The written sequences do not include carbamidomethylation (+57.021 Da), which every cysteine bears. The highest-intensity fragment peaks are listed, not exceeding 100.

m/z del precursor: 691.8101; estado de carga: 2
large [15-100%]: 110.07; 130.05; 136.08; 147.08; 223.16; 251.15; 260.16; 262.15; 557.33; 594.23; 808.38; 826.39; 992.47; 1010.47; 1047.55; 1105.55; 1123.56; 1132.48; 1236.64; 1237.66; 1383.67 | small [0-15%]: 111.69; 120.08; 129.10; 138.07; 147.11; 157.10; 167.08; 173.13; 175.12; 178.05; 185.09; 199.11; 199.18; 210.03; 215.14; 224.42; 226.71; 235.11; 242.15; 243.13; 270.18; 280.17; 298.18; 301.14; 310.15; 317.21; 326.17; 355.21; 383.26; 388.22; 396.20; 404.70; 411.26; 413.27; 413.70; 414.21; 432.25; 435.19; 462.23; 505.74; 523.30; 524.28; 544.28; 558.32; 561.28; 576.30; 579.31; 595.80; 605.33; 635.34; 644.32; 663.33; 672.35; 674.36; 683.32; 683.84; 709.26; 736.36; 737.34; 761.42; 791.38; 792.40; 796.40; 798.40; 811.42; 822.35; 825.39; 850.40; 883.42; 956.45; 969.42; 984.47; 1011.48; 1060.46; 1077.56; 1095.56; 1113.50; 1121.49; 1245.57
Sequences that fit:
1. HIYFIN(+0.98)CGDSR - very strong, 99%
Molecular formula: C60H87N17O19S
Calculated mass: 1381.6085 Da
Explained intensity: 23%
Bonds covered: 8 of 10
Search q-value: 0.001
Protein: Protein phosphatase 1B (PPM1B, O75688)
Order taken from the database: C7-D9
Annotation: y9 1132.48 | a2 223.16 | b2 251.15 | imm(H) 110.07 | imm(Y) 136.08 | y5 594.23 | y2 262.15 | y6 709.26 | y8 969.42 | b3 414.21 | imm(F) 120.08 | y10 1245.57 | b3-H2O 396.20 | b5 674.36 | b9 1121.49 | y1 175.12 | y7 822.35 | b4 561.28

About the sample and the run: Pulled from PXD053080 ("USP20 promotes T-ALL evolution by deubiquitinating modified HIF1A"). Sample species: Homo sapiens. Experimental condition: material: cell lysate immunoprecipitate; genotype: USP20-Flag overexpression; treatment: control IgG pull-down. The proteins were cleaved with trypsin. Measured on Orbitrap Exploris 480. Peaks come from MaxQuant's processed lists, in which most multiply charged fragments are given as 1+.